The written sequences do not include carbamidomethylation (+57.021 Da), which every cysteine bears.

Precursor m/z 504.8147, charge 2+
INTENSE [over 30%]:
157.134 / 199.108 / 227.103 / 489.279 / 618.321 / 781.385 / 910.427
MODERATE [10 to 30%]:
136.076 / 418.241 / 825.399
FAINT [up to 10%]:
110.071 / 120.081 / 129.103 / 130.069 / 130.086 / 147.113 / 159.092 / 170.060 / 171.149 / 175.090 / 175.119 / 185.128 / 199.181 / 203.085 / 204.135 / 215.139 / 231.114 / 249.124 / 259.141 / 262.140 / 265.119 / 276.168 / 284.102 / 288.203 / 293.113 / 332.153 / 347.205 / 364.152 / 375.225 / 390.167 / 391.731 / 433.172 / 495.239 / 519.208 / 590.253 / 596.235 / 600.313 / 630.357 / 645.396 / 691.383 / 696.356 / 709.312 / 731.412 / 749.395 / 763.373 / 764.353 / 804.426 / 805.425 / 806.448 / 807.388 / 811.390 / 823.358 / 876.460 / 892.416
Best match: LLHSLQVAK, 0.90
Mods: none
Molecular formula: C46H81N13O12
Share of listed intensity explained: 5%
Backbone bonds with an ion: 3 of 8
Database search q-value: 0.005
Source protein: Nebulin-related-anchoring protein (Nrap, Q80XB4)
Taxon: Mus musculus
Ions assigned:
  110.071 immonium H
  129.103 y1-H2O
  130.086 y1-NH3
  147.113 y1
  199.181 a2
  391.731 y7++
  645.396 y6

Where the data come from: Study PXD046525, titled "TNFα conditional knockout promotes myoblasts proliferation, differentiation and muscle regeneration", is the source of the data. Biological source: Mus musculus. Sample details: material: primary myoblasts; genotype: floxed control (Tnf flox); time: 2 days differentiation; extract: nuclear protein fraction. The protease used was trypsin. The instrument in this experiment was Orbitrap Exploris 480; ions were fragmented by HCD.